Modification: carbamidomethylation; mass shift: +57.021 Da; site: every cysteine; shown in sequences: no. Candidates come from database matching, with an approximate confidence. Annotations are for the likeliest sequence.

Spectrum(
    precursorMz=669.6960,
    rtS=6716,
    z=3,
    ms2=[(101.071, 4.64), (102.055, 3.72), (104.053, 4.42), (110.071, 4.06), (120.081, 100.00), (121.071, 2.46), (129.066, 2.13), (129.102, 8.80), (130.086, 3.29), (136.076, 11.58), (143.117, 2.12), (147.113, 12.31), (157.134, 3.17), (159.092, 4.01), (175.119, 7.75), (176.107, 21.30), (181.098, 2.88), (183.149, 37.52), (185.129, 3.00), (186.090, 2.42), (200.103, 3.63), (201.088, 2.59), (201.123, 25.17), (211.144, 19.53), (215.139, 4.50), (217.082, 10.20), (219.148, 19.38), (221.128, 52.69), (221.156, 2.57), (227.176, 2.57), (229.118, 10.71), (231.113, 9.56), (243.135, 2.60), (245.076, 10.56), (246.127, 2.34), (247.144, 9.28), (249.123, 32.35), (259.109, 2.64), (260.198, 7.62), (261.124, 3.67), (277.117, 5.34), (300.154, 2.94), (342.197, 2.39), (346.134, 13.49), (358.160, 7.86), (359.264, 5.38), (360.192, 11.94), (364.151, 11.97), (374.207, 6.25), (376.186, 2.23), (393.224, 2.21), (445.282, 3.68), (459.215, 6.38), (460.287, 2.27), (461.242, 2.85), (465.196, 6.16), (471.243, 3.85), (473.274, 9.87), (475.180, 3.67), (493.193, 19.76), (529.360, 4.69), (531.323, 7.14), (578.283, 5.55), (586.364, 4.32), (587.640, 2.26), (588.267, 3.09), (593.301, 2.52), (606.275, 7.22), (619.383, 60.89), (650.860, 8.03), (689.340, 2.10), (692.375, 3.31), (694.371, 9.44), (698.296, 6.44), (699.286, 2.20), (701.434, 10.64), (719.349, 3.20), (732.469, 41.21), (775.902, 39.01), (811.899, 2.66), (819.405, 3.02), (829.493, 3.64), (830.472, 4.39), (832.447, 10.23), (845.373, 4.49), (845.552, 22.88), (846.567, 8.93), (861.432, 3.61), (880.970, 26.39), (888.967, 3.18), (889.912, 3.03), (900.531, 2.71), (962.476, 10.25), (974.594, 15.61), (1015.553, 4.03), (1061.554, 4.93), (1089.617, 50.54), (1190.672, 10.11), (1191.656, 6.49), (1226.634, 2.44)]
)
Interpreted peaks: 175.12 -> y1, 529.36 -> y4, 650.86 -> y11++, 694.37 -> y12++, 775.90 -> y13++, 832.45 -> y14++, 880.97 -> y15++, 247.14 -> b2, 219.15 -> a2, 374.21 -> internal PIY, 461.24 -> internal PIYS, 102.06 -> imm E, 104.05 -> imm M, 120.08 -> imm F, 136.08 -> imm Y
Best candidate: VFPIYSPMIESVDVVRR
ID confidence: 0.99
Chemical formula: C92H147N23O25S; Calculated monoisotopic mass: 2006.0659 Da; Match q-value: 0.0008; Observed mass: 2006.066 Da; Order not fixed by the main ion series: V1-F2, P7-D13, V14-R16
Probably co-isolated: FTDEIIPYVIK/2 at m/z 669.37, with 147.11 -> y1, 249.12 -> b2, 260.20 -> y2, 359.26 -> y3, 364.15 -> b3, 493.19 -> b4, 606.28 -> b5, 619.38 -> y5, 732.47 -> y6, 845.55 -> y7, 974.59 -> y8, 1089.62 -> y9, 1190.67 -> y10

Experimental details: The peptides come from proteins digested with trypsin. The peptide ions were fragmented by HCD; the mass spectrometer was Orbitrap Exploris 480.